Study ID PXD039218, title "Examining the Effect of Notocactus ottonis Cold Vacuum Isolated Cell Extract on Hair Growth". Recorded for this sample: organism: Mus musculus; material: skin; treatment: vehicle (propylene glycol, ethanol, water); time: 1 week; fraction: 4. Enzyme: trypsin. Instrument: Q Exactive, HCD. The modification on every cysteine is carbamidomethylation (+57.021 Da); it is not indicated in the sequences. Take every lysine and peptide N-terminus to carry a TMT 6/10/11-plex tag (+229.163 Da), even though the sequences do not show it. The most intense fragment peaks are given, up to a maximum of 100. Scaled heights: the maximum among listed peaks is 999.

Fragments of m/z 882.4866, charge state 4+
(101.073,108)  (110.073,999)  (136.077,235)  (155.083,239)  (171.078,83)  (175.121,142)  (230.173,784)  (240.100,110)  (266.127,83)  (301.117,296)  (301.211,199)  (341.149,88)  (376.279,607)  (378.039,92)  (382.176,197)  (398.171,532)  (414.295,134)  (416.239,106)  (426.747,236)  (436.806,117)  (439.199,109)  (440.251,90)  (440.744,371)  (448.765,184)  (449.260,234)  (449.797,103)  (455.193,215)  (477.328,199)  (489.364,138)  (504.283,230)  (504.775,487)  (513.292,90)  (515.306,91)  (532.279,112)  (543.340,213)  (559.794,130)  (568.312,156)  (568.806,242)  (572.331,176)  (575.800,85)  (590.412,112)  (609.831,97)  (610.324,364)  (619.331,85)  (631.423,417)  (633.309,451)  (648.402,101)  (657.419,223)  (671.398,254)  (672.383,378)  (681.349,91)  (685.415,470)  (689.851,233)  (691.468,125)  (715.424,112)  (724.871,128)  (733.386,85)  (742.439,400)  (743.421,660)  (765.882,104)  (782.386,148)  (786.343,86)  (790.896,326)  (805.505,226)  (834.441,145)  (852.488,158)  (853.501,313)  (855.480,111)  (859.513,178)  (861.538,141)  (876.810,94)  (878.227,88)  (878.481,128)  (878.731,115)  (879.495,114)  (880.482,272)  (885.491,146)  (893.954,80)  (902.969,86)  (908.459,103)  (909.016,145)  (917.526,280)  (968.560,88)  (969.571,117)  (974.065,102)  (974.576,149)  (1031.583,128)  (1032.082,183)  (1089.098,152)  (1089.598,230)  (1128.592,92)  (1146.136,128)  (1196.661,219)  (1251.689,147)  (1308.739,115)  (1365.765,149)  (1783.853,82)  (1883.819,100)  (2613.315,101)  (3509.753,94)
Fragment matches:
376.279: y1
477.328: y2
590.412: y3
691.468: y4
805.505: y5
631.423: y7^2
853.501: y11^2
917.526: y12^2
974.065: y13^2
1031.583: y14^2
1089.098: y15^2
301.211: b1
414.295: b2
543.340: b3
672.383: b4
743.421: b5
880.482: b6
440.744: b6^2
504.775: b7^2
568.806: b8^2
619.331: b9^2
733.386: b11^2
790.896: b12^2
909.016: y12-17^2
1251.689: y18-17^2
559.794: b8-18^2
610.324: b9-18^2
724.871: b11-17^2
782.386: b12-17^2
902.969: b14-17^2
715.424: a5
852.488: a6
878.227: precursor-17^4
266.127: int HQ
101.073: immonium Q
110.073: immonium H
230.173: cleaved tag
878.481: precursor-17^4 iso1
878.731: precursor-17^4 iso2
1032.082: y14^2 iso1
1089.598: y15^2 iso1
Peptide: ALQ(+0.98)EAHQQTLDDLQAEEDKVNTLTK
Certainty: near certain, 99%
Competing matches: nothing close
Modifications: deamidation on Q3; Monoisotopic mass: 3525.8771 Da; Precursor mass error: +11.4 ppm; Matched intensity: 52%; Bonds covered: 20 of 24; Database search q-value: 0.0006; Measured neutral mass: 3525.917 Da